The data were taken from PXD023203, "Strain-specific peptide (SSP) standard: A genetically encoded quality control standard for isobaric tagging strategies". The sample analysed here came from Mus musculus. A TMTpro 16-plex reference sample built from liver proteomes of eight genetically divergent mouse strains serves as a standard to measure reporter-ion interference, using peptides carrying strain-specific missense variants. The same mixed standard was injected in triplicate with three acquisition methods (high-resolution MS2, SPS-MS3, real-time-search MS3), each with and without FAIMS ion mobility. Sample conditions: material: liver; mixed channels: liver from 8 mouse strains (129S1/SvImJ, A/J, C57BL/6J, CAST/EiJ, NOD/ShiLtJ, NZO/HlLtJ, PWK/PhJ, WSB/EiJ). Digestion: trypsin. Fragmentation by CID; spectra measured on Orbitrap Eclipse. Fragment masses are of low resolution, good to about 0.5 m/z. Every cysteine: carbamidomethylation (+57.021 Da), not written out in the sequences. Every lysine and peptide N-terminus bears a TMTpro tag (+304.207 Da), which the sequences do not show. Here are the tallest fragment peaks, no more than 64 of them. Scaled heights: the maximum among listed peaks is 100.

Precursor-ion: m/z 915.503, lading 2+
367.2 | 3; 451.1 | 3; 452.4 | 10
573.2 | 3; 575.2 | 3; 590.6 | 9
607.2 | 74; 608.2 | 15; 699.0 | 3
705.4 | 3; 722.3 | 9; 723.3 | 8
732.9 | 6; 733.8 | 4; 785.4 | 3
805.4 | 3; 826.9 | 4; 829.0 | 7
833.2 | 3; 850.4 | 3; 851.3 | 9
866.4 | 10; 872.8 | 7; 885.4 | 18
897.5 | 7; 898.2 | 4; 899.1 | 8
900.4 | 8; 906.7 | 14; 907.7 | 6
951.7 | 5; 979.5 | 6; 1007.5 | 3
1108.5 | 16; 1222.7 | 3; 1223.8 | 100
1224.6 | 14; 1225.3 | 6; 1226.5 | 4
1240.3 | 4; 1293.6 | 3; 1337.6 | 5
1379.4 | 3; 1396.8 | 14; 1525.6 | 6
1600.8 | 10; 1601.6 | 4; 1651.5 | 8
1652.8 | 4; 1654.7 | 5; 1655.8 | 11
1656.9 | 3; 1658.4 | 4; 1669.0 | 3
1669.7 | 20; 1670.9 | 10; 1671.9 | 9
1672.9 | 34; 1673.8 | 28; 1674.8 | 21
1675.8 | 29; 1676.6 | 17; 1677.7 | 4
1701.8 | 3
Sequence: EKIEDNGNFR (99%)
PTMs: only the fixed ones
Elemental formula: C67[13C]14H130N18[15N]4O25
Calculated monoisotopic mass: 1828.9929 Da
Bond coverage: 7 of 9
Stretches of unproven order: G7-F9
Fragment annotation: 607.2 y5, 608.2 y5 M+1, 699.0 y9²⁺, 705.4 y6-NH3, 722.3 y6, 851.3 y7, 866.4 b2, 906.7 p-H2O²⁺, 951.7 a3, 979.5 b3, 1108.5 b4, 1223.8 b5, 1224.6 b5 M+1, 1337.6 b6, 1396.8 y9, 1655.8 b9, 1656.9 b9 M+1